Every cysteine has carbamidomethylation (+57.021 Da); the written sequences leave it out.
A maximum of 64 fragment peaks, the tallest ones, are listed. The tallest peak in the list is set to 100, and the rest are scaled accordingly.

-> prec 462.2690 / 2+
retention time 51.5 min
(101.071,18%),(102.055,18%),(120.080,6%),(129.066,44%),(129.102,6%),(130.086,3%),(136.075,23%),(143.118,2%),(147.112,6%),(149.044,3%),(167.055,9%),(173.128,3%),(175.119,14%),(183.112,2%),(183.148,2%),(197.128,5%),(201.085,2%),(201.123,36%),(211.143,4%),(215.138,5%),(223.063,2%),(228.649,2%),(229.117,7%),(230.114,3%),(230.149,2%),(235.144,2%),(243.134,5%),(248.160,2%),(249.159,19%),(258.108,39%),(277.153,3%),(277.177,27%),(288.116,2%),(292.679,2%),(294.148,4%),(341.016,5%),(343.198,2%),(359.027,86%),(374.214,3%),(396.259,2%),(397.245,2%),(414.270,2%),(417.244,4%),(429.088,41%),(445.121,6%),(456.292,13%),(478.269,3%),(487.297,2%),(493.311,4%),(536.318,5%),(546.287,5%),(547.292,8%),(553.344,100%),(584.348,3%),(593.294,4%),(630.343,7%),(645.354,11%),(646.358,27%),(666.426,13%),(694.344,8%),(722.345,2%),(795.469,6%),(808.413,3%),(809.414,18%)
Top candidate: GAELPPIAR
Probability: 99%
Monoisotopic mass: 922.5236 Da | Precursor mass error: -0.2 ppm | Backbone bonds with an ion: 5 of 8 | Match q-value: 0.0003 | Source protein: Phosphatidic acid phosphatase type 2/haloperoxidase domain-containing protein (AXG93_4804s1070, A0A176VNX7) | Observed mass: 922.523 Da | Order taken from the database: G1-A2, P6-A8
Assignments: 101.071 [a(2)+], 102.055 [Imm-E], 129.066 [b(2)+], 175.119 [y(1)+], 183.148 [internal LP-CO], 201.085 [internal AE], 211.143 [internal LP], 215.138 [internal EL-CO], 228.649 [y(4)++], 230.114 [a(3)+], 243.134 [internal EL], 258.108 [b(3)+], 277.177 [y(5)++], 456.292 [y(4)+], 536.318 [y(5)-NH3+], 553.344 [y(5)+], 666.426 [y(6)+], 795.469 [y(7)+]

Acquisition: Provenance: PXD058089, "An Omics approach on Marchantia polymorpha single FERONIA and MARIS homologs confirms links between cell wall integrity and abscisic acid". Taxon: Marchantia polymorpha. Sample conditions: run type: fraction series; material: thallus with rhizoids; pooled conditions: Tak-1, Tak-2, Mpfer-1, Mpmri-1; extract: strong cation exchange fractionation; fraction: SCX fraction 5. Protein digestion was performed with trypsin. For these measurements the instrument was Q Exactive Plus and fragmentation was done by HCD.